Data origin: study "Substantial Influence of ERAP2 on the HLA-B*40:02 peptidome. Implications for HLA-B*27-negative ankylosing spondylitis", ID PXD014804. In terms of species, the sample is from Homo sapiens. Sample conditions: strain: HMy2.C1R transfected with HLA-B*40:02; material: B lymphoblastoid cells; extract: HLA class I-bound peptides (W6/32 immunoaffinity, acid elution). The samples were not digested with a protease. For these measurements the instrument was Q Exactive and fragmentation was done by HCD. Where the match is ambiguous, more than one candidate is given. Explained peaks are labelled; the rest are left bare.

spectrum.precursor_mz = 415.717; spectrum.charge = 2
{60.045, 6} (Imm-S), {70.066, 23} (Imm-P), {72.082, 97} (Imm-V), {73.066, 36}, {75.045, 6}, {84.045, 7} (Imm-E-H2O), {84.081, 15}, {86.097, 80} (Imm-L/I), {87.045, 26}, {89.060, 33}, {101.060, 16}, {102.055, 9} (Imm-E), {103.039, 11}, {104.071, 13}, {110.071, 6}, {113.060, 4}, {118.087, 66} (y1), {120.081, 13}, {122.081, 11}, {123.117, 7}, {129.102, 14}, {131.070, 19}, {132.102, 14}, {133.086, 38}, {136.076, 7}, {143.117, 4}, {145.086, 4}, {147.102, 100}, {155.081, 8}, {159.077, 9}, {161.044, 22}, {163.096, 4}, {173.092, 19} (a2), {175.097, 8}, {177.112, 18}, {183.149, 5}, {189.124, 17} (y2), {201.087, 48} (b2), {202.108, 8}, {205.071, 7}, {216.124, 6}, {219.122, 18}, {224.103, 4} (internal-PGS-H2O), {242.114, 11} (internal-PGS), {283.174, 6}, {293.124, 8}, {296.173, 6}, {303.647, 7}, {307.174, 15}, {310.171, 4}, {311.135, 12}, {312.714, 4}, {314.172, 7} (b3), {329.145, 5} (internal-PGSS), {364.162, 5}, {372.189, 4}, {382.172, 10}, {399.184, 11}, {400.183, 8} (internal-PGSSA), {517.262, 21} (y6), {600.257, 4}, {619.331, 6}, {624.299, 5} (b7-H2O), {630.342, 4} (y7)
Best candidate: AELPGSSAV
Confidence: secure, 98%
Alternative assignments: nothing close
Modified residues: none; Monoisotopic mass: 829.4181 Da; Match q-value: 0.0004; Neutral mass: 829.419 Da; Residues the ladder does not order: A1-E2, P4-S7